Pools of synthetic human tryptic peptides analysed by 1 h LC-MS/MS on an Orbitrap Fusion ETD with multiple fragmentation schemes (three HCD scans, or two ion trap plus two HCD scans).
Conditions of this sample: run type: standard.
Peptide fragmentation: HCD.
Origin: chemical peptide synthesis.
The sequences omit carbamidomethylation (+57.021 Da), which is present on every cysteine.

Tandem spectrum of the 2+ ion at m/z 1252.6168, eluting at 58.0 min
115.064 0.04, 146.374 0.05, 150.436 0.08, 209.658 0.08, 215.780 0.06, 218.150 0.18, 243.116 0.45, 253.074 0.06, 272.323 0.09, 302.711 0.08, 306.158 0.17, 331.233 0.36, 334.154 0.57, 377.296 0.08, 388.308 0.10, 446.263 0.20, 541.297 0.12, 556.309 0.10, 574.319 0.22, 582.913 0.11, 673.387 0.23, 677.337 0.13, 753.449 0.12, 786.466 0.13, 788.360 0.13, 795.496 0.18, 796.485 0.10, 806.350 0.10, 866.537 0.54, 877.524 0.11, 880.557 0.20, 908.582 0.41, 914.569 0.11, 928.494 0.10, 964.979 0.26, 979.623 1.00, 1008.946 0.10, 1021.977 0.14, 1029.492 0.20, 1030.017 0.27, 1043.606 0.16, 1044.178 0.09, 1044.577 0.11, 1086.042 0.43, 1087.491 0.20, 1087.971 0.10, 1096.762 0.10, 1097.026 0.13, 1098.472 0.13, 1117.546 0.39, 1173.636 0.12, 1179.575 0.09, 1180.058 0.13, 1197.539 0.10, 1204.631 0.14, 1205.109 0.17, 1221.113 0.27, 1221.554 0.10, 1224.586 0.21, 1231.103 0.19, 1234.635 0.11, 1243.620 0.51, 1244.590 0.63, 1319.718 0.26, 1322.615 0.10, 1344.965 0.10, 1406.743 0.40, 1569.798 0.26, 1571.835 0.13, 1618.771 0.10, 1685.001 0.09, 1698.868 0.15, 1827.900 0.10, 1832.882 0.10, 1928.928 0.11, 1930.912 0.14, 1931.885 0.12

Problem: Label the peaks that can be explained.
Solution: 218.150 -> y2 +AK, 331.233 -> y3 +L, 446.263 -> y4 +D, 574.319 -> y5 +Q, 673.387 -> y6 +V, 786.466 -> y7 +L, 914.569 -> y8 +K, 1043.606 -> y9 +E, 1319.718 -> y11 +FE, 1406.743 -> y12 +S, 1569.798 -> y13 +Y, 1698.868 -> y14 +E, 1827.900 -> y15 +E, 1928.928 -> y16 +T, 964.979 -> y16++, 1029.492 -> y17++ +E, 1086.042 -> y18++ +I, 334.154 -> b2 +FW, 677.337 -> b5 +IET, 1098.472 -> b8 +EEY, 1930.912 -> b15, 1087.491 -> b17++ +QD, 1179.575 -> b19++ +LA, 556.309 -> y5-H2O, 788.360 -> b6-H2O, 306.158 -> a2, 1243.620 -> parent-H2O++

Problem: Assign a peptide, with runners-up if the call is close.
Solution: FWIETEEYSFEEKLVQDLAK [almost certain]